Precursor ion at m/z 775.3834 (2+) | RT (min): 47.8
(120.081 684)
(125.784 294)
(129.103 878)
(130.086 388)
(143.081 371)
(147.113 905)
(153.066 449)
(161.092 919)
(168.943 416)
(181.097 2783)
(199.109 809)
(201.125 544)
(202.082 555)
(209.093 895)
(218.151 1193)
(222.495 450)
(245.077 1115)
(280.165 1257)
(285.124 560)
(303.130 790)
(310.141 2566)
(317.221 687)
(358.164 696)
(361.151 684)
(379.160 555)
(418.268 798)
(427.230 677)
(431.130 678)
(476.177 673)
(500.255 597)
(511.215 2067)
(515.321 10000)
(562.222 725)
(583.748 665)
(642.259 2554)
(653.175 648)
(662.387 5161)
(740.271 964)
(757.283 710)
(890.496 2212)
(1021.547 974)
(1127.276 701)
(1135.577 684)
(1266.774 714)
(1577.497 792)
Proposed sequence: EPTSNMDIFPTVAK
Confidence: 0.99
PTMs: none
Elemental formula: C68H108N16O23S
Calculated monoisotopic mass: 1548.7494 Da
Share of listed intensity explained: 66%
Source protein: Steryl-sulfatase (STS, P08842)
Protein positions: 396-409
Taxon: Homo sapiens
Observed mass: 1548.752 Da
Fragment annotation: 120.081: Imm-F, 129.103: y1-H2O, 130.086: y1-NH3, 147.113: y1, 199.109: a2, 201.125: y2-NH3, 202.082: int. SN, 209.093: b2-H2O, 218.151: y2, 303.130: int. TSN, 310.141: b3-H2O, 317.221: y3, 418.268: y4, 511.215: b5-H2O, 515.321: y5, 642.259: b6-H2O, 662.387: y6, 757.283: b7-H2O, 890.496: y8, 1021.547: y9, 1135.577: y10

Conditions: Taxonomy: Homo sapiens. Tandem mass spectra were obtained by HCD.